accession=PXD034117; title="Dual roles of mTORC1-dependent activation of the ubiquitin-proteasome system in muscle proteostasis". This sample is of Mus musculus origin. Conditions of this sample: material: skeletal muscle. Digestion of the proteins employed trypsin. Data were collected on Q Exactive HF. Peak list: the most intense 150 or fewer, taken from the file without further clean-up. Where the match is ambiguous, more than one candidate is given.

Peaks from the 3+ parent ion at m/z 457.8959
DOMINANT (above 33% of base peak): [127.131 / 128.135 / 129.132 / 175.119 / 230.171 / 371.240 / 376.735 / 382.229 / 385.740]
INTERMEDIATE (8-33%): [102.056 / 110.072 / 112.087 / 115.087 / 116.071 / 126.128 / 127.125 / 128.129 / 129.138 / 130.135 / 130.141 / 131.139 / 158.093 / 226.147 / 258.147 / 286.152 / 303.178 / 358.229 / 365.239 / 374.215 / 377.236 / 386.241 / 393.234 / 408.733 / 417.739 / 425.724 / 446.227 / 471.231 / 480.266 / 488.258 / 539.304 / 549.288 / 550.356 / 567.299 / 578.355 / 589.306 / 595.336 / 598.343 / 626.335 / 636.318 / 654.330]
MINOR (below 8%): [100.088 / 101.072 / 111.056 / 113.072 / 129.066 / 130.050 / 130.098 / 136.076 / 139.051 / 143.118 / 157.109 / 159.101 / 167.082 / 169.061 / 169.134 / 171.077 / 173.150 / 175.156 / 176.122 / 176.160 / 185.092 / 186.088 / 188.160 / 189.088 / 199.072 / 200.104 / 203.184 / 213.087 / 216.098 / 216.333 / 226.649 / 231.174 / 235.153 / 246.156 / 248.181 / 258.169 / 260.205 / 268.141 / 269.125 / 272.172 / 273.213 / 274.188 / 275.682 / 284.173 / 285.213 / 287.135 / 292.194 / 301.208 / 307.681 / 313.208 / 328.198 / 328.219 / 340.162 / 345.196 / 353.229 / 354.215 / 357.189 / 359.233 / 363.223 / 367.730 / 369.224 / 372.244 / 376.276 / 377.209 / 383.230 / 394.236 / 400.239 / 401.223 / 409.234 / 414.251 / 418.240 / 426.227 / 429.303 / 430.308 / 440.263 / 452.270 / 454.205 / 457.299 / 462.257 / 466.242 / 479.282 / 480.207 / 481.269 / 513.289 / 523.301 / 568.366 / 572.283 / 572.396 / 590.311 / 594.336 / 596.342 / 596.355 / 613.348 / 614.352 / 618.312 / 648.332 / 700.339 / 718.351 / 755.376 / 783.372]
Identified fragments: Q immonium at 101.07, E immonium at 102.06, R-17 immonium at 112.09, tag reporter at 126.13, tag reporter at 127.13, tag reporter at 127.13, tag reporter at 128.13, tag reporter at 128.14, tag reporter at 129.13, tag reporter at 129.14, tag reporter at 130.14, tag reporter at 130.14, tag reporter at 131.14, Y immonium at 136.08, y1-18 at 157.11, y1-17 at 158.09, y1 at 175.12, y1 isotope at 176.12, intact tag at 230.17, intact tag isotope at 231.17, internal-TNA-18 at 269.13, y2-17 at 286.15, internal-TNA at 287.14, y2 at 303.18, y3-17 at 357.19, a1 at 365.24, y3 at 374.22, b1 at 393.23, b1 isotope at 394.24, a2 at 452.27, b2-18 at 462.26, y4-17 at 471.23, b2 at 480.27, b2 isotope at 481.27, y4 at 488.26, a3 at 539.30, b3-18 at 549.29, b3 at 567.30, y5-17 at 572.28, y5 at 589.31, y5 isotope at 590.31, a4 at 626.34, b4-18 at 636.32, b4 at 654.33, y6-18 at 700.34, y6 at 718.35, a5 at 755.38, b5 at 783.37
Plausible peptides:
1. (tmt)-YSSSETNAQR (99%)
Mods: a TMT 6/10/11-plex tag on the N-terminus
Theoretical neutral mass: 1370.6629 Da
Matched intensity: 50%
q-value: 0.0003
Protein: Carnitine O-palmitoyltransferase 1, muscle isoform (Cpt1b, Q924X2)
Protein positions: 740-749
Species: Mus musculus
Observed mass: 1370.666 Da